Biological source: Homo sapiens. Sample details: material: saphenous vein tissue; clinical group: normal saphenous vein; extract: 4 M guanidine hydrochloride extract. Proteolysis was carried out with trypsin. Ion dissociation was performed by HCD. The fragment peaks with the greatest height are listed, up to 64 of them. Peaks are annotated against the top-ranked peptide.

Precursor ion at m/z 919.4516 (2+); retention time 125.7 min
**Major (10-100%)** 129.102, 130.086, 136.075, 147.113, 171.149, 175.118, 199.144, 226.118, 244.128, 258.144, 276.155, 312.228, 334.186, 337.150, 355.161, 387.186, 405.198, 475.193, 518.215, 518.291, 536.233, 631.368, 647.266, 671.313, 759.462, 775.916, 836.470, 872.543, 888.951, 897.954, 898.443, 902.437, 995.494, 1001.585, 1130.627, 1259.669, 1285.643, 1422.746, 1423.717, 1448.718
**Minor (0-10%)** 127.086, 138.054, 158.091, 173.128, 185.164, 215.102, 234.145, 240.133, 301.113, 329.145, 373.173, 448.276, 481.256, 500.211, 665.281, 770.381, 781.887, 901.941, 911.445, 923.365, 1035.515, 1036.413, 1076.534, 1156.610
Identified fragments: [(129.102, "y1-H2O"), (130.086, "y1-NH3"), (136.075, "imm Y"), (147.113, "y1"), (258.144, "y2-H2O"), (276.155, "y2"), (387.186, "y3-H2O"), (405.198, "y3"), (536.233, "int DKYE"), (631.368, "y5"), (759.462, "y6"), (775.916, "y12^2+"), (781.887, "b12^2+"), (872.543, "y7"), (1001.585, "y8"), (1130.627, "y9"), (1259.669, "y10"), (1422.746, "y11")]
Potential peptides: {"(+43.01)-EDKYEEEIKLLEEK": "strong, 90%"}
PTMs: carbamylation on the N-terminus
Mass error: -5.8 ppm
Explained intensity: 40%
Protein match: Tropomyosin beta chain (TPM2, P07951)
Location: 218-231
Measured neutral mass: 1836.889 Da
Residues whose order the peaks leave open: E1-D2